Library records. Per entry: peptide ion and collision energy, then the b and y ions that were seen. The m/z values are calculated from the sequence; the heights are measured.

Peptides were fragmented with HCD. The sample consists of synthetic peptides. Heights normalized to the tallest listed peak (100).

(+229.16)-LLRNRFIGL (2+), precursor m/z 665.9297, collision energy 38
132.102 9 y1
189.123 25 y2
343.254 60 b1
441.795 80 b5^2
456.338 31 b2
494.806 16 y8^2
515.330 19 b6^2
571.872 15 b7^2
600.382 100 b8^2
605.377 27 y5
612.439 25 b3
719.420 41 y6
726.482 16 b4
875.521 10 y7
988.605 20 y8

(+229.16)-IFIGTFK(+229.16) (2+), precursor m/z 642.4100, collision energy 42
343.254 100 b1
376.276 75 y1
490.323 79 b2
523.344 28 y2
603.407 24 b3
624.392 15 y3
660.428 14 b4
681.413 58 y4
761.476 15 b5
794.497 28 y5
908.544 5 b6
941.566 36 y6

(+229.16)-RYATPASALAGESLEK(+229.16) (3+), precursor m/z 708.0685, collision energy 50
193.639 12 b1^2
310.690 7 b3^2
361.213 19 b4^2
376.276 100 y1
386.271 39 b1
409.740 19 b5^2
445.258 42 b6^2
446.253 7 y6^2
488.774 47 b7^2
505.318 64 y2
524.293 22 b8^2
549.335 9 b2
620.372 11 b3
721.419 14 b4
818.472 5 b5
889.509 11 b6
891.498 10 y6
962.536 6 y7
976.541 23 b7
1047.578 15 b8

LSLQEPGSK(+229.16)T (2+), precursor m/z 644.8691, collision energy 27
201.123 3 b2
359.718 6 y5^2
424.240 1 y6^2
442.266 5 b4
477.323 2 y2
488.269 2 y7^2
544.811 3 y8^2
564.355 1 y3
571.309 12 b5
585.340 3 b9^2
588.327 3 y9^2
621.377 4 y4
718.430 100 y5
847.472 18 y6
975.531 5 y7

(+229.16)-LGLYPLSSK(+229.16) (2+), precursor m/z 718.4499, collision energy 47
343.254 35 b1
376.276 17 y1
400.276 100 b2
463.308 15 y2
513.360 53 b3
550.340 22 y3
663.424 6 y4
676.423 17 b4
760.477 25 y5
886.560 1 b6
923.540 3 y6

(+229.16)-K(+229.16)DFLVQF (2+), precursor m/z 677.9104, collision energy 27
166.086 1 y1
294.145 13 y2
393.213 3 y3
481.807 29 b4^2
531.342 63 b5^2
587.428 2 b1
595.371 100 b6^2
653.366 2 y5
702.455 6 b2
849.523 1 b3
962.608 7 b4
1061.676 13 b5

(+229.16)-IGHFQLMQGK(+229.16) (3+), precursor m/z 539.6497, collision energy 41
269.171 45 b3^2
342.705 21 b4^2
343.254 12 b1
376.276 17 y1
400.276 42 b2
406.734 55 b5^2
433.297 53 y2
463.276 3 b6^2
537.335 100 b3
561.356 35 y3
684.403 28 b4
692.396 26 y4
805.480 9 y5
812.462 7 b5
925.546 1 b6
933.539 1 y6

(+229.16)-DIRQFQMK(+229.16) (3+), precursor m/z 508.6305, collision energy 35
307.695 13 b3^2
345.197 55 b1
371.724 4 b4^2
376.276 37 y1
445.258 3 b5^2
458.281 16 b2
507.316 41 y2
509.288 56 b6^2
533.805 3 y6^2
574.808 3 b7^2
590.347 100 y7^2
614.382 10 b3
635.375 19 y3
782.443 14 y4
889.509 3 b5
910.502 9 y5
1017.568 3 b6
1148.608 2 b7